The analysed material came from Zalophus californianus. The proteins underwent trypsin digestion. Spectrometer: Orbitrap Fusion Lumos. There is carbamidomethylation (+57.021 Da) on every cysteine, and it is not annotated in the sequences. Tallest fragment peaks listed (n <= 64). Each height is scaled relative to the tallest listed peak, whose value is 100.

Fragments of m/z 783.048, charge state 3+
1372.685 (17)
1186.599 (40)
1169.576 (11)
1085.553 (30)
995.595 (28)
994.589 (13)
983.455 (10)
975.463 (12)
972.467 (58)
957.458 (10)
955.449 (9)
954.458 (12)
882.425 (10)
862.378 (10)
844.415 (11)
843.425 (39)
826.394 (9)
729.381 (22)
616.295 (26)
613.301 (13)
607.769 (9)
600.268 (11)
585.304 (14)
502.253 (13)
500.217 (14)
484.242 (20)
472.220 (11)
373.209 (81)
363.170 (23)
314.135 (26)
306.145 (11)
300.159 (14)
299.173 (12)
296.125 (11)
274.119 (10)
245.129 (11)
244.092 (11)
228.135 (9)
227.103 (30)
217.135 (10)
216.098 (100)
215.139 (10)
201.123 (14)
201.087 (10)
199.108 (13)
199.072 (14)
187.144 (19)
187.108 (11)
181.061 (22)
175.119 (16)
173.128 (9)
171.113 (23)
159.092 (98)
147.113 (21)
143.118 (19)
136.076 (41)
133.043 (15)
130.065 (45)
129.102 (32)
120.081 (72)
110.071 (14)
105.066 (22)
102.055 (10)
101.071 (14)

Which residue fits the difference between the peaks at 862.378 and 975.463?
Between the peaks lies a gap of 113.085, matching leucine or isoleucine (L/I), for which the residue mass is 113.084.

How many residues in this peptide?
Residues: 19.

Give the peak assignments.
| m/z | ion |
|---|---|
| 147.113 | y1 +K |
| 373.209 | y3 +PE |
| 187.108 | y3++ |
| 502.253 | y4 +E |
| 616.295 | y5 +N |
| 729.381 | y6 +L |
| 843.425 | y7 +N |
| 972.467 | y8 +E |
| 1085.553 | y9 +I |
| 1186.599 | y10 +T |
| 1372.685 | y11 +W |
| 216.098 | b2 +SQ |
| 363.170 | b3 +F |
| 862.378 | b7 |
| 975.463 | b8 +L |
| 129.102 | y1-H2O |
| 484.242 | y4-H2O |
| 826.394 | y7-NH3 |
| 954.458 | y8-H2O |
| 955.449 | y8-NH3 |
| 1169.576 | y10-NH3 |
| 199.072 | b2-NH3 |
| 957.458 | b8-H2O |
| 187.144 | int(TI-CO) |
| 199.108 | int(PE-CO) |
| 215.139 | int(TI) |
| 217.135 | int(FP-CO) |
| 227.103 | int(PE) |
| 228.135 | int(NL) |
| 244.092 | int(EN) |
| 245.129 | int(FP) |
| 274.119 | int(SW) |
| 296.125 | int(PES-H2O) |
| 314.135 | int(PES) |
| 500.217 | int(PESW) |
| 613.301 | int(PESWL) |
| 101.071 | Imm-Q |
| 102.055 | Imm-E |
| 120.081 | Imm-F |
| 159.092 | Imm-W |

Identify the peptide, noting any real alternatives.
SQFPESWLWTIENLNEPEK (almost certain)

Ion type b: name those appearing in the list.
b2, b3, b7 and b8.

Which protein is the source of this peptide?
Complement C3 (C3, A0A6J2C6Z1), residues 764 to 782.

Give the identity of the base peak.
m/z 216.098 = b2; the first 2 residues (SQ), charge 1+.